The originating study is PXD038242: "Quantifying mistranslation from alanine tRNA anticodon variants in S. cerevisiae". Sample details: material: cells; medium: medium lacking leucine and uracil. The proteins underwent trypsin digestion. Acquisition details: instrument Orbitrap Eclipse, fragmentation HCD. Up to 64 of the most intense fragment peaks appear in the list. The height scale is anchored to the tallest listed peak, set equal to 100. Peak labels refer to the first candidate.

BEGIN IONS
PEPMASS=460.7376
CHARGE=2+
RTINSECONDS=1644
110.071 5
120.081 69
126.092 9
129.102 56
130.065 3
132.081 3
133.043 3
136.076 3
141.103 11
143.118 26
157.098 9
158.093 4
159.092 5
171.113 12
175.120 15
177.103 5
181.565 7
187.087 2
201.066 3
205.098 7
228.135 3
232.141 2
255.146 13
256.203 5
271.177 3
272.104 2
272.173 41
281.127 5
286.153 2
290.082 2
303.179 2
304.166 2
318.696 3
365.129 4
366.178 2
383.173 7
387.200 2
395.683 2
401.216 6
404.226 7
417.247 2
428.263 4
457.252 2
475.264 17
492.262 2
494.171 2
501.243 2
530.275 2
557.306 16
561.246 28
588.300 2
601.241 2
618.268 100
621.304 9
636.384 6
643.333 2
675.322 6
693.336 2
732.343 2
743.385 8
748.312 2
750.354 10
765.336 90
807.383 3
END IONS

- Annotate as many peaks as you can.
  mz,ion
175.12,y(1) +R
272.17,y(2) +P
401.22,y(3) +E
750.35,y(5) +YW
807.38,y(6) +G
171.11,b(2) +LG
158.09,y(1)-NH3
255.15,y(2)-NH3
732.34,y(5)-H2O
395.68,y(6)-NH3 2+
143.12,a(2)
136.08,Imm-Y
159.09,Imm-W

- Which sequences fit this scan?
  LGYWEPR
Estimated probability: 95%

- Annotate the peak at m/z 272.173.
  Identity of m/z 272.173: y(2) - the last 2 residues (PR), charge 1+.